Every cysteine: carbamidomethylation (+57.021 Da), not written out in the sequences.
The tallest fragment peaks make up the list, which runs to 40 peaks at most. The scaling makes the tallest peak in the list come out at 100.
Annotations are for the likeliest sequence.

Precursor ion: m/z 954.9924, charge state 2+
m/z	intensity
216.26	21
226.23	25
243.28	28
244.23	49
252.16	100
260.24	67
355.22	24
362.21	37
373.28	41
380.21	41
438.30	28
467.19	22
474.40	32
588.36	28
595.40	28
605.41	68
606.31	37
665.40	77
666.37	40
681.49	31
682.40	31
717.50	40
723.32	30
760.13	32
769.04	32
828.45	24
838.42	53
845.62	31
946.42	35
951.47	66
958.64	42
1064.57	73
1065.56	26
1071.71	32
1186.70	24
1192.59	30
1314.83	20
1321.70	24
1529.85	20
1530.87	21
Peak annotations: y2-NH3 at 243.28; b2 at 252.16; y2 at 260.24; y3-H2O at 355.22; b3-H2O at 362.21; y3 at 373.28; b3 at 380.21; b4 at 467.19; y4 at 474.40; y5 at 588.36; b5 at 595.40; y6 at 717.50; b6 at 723.32; b13²⁺ at 769.04; y7-NH3 at 828.45; b7 at 838.42; y7 at 845.62; precursor-H2O²⁺ at 946.42; b8 at 951.47; y8 at 958.64; b9 at 1064.57; b9 13C at 1065.56; y9 at 1071.71; y10 at 1186.70; b10 at 1192.59; y11 at 1314.83; b11 at 1321.70; y13 at 1529.85; y13 13C at 1530.87
Sequence: HNQSQQDILQENTILK
Posterior probability: 0.99
Next best: n/a
Formula: C80H133N25O29; Precursor error: +0.1 ppm; Explained intensity: 71%; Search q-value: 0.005; Observed mass: 1907.970 Da; Cleavage: one end was not made by the enzyme

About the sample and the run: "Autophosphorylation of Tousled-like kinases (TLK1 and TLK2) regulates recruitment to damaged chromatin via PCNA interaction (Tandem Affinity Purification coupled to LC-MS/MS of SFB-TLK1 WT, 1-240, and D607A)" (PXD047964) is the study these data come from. The sample derives from Homo sapiens. Sample details: strain: HEK293T; material: cells; treatment: tandem affinity purification with SFB-TLK1 bait; extract: streptavidin and S-protein affinity purified complexes. The digestion used trypsin. The data come from Orbitrap Fusion Lumos. Fragment masses are of low resolution, good to about 0.5 m/z.